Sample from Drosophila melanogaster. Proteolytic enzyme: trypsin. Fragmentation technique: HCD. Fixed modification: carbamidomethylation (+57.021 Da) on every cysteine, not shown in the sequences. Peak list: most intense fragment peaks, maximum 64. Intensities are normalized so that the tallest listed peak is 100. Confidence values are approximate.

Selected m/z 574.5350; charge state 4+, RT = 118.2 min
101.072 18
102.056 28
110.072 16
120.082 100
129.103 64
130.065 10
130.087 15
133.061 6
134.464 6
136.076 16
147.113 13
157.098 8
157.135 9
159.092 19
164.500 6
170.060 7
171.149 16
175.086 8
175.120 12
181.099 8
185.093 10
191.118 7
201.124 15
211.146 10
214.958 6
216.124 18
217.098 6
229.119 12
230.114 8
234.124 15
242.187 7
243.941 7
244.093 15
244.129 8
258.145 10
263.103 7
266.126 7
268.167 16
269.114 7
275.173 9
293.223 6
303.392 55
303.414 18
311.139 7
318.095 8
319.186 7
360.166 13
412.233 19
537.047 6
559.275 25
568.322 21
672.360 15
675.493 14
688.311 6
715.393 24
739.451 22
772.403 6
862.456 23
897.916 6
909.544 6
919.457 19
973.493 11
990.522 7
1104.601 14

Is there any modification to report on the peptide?
No reportable modification.

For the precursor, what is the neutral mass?
Mass (neutral) 2294.111 Da, computed as (m/z − 1.00728) × 4.

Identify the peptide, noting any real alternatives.
LKDSDLENFDQQFFGVHQK, probability 99%

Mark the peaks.
101.072 (imm(Q)); 102.056 (imm(E)); 110.072 (imm(H)); 120.082 (imm(F)); 129.103 (y(1)-H2O); 130.087 (y(1)-NH3); 147.113 (y(1)); 242.187 (b(2)); 258.145 (y(2)-NH3); 275.173 (y(2)); 318.095 (int DSD); 412.233 (y(3)); 559.275 (b(5)); 568.322 (y(5)); 672.360 (b(6)); 715.393 (y(6)); 862.456 (y(7)); 973.493 (y(8)-NH3); 990.522 (y(8))